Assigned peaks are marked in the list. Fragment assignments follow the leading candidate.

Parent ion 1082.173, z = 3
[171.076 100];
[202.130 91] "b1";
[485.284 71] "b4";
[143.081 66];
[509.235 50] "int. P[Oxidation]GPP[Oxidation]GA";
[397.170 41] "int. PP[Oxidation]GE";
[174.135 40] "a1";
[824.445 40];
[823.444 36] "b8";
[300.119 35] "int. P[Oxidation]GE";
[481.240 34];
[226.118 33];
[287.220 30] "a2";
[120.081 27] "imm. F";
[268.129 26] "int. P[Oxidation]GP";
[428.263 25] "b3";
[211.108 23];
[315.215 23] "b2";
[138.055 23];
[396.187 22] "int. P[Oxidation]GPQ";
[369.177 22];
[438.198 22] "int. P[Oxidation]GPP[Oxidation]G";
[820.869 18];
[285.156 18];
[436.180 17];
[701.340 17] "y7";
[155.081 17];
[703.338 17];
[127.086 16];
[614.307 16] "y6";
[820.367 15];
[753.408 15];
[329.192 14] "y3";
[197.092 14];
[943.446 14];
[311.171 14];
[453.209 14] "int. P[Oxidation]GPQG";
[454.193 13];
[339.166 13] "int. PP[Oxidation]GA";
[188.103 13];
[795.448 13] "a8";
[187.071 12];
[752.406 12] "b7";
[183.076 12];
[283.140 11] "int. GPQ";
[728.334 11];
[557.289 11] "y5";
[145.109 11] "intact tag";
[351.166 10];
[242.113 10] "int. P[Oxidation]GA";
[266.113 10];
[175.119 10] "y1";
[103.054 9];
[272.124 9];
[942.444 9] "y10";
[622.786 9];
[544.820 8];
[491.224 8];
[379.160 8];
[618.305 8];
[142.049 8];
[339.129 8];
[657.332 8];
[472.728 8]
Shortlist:
1. [iTRAQ4plex]-GLP[Oxidation]GPP[Oxidation]GAP[Oxidation]GPQGFQGPP[Oxidation]GEP[Oxidation]GEP[Oxidation]GASGPMGPR [speculative, 30%]
2. something else [fair, 70%]

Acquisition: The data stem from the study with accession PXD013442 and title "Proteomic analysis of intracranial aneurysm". The sample was taken from Homo sapiens. Sample conditions: material: brain vessel tissue; groups in itraq mix: control and three intracranial aneurysm subgroups (pooled). Protease used: trypsin. Mass spectrometer LTQ Orbitrap, fragmentation HCD.